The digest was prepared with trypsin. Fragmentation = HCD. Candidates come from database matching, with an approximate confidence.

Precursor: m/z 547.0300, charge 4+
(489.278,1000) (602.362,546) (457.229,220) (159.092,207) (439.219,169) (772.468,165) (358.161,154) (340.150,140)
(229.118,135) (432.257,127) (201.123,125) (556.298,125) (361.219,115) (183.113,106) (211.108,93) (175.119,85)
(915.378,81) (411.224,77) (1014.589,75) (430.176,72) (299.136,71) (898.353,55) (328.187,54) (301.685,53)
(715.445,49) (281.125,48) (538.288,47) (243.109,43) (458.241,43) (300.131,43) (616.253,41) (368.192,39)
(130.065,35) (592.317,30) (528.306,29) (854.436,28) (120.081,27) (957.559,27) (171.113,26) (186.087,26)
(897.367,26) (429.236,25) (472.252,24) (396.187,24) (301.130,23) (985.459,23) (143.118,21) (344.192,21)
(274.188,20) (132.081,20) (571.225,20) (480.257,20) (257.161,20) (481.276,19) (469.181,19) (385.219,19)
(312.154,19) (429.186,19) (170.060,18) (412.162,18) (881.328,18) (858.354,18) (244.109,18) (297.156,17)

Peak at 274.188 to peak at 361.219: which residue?
Gap: 87.031 | Match: serine (S) | Residue mass: 87.032

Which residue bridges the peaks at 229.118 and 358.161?
They sit 129.043 apart, and that matches glutamate (E) (residue mass 129.043).

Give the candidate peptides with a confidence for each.
EVEVVPSNMWGGQGLLGASVR [0.99]

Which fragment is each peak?
175.119 → y1
274.188 → y2
361.219 → y3
432.257 → y4
489.278 → y5
602.362 → y6
301.685 → y6²⁺
715.445 → y7
772.468 → y8
229.118 → b2
358.161 → b3
457.229 → b4
556.298 → b5
985.459 → b9
257.161 → y2-NH3
344.192 → y3-NH3
472.252 → y5-NH3
592.317 → y12-NH3²⁺
211.108 → b2-H2O
340.150 → b3-H2O
439.219 → b4-H2O
538.288 → b5-H2O
201.123 → a2
429.236 → a4
528.306 → a5
143.118 → GL-CO internal
171.113 → GL internal
186.087 → GQ internal
243.109 → GGQ internal
244.109 → WG internal
281.125 → PSN-H2O internal
299.136 → PSN internal
300.131 → GGQG internal
301.130 → WGG internal
328.187 → VEV internal
429.186 → WGGQ internal
430.176 → PSNM internal
616.253 → PSNMW internal
159.092 → imm. W